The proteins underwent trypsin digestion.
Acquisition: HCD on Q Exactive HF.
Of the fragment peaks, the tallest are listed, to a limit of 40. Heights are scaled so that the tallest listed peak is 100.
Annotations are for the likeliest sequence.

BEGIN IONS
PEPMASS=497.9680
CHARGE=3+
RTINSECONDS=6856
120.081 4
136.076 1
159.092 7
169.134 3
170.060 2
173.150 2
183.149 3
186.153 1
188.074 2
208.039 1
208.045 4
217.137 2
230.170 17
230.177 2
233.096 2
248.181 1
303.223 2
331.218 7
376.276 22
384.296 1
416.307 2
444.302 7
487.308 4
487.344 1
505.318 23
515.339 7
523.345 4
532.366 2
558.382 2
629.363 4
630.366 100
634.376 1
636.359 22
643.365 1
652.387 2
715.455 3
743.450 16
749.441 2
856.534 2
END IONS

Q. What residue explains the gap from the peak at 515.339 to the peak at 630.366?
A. It works out to 115.027, which fits aspartate (D) (residue mass 115.027).

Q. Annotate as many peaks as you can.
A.
376.276 y1
505.318 y2
636.359 y3
749.441 y4
331.218 b1
444.302 b2
515.339 b3
630.366 b4
743.450 b5
856.534 b6
487.308 y2-H2O
303.223 a1
416.307 a2
487.344 a3
715.455 a5
230.170 whole tag

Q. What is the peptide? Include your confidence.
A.
- [TMT6plex]-TLADIIMEK[TMT6plex] (firm)

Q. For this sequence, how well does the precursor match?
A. The calculated m/z is 497.9667, so the error is +2.5 ppm.

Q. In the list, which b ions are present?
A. b1, b2, b3, b4, b5 and b6.

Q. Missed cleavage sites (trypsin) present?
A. None present.